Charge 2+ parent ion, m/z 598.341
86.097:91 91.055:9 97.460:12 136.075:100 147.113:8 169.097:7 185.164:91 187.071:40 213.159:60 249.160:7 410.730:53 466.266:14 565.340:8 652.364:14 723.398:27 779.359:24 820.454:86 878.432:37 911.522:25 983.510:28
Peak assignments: 86.097 is immonium L/I; 136.075 is immonium Y; 147.113 is y(1); 169.097 is PA internal; 185.164 is a(2); 213.159 is b(2); 410.730 is y(8) 2+; 466.266 is y(4); 565.340 is y(5); 652.364 is y(6); 723.398 is y(7); 820.454 is y(8); 983.510 is y(9)
Best hit: VLYPASVGVYK
Match confidence: almost certain
Other possibilities: none
Elemental formula: C58H90N12O15
Theoretical neutral mass: 1194.6649 Da
Backbone bonds with an ion: 7 of 10
Organism: Chlamydomonas reinhardtii
Measured neutral mass: 1194.667 Da

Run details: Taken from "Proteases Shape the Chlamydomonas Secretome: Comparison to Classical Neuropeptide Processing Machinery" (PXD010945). Species: Chlamydomonas reinhardtii. Recorded for this sample: material: soluble secretome of mating gametes; extract: SDS-PAGE gel slice, tryptic digest. Peptides were produced with trypsin as the protease. The spectra were recorded on Orbitrap Fusion.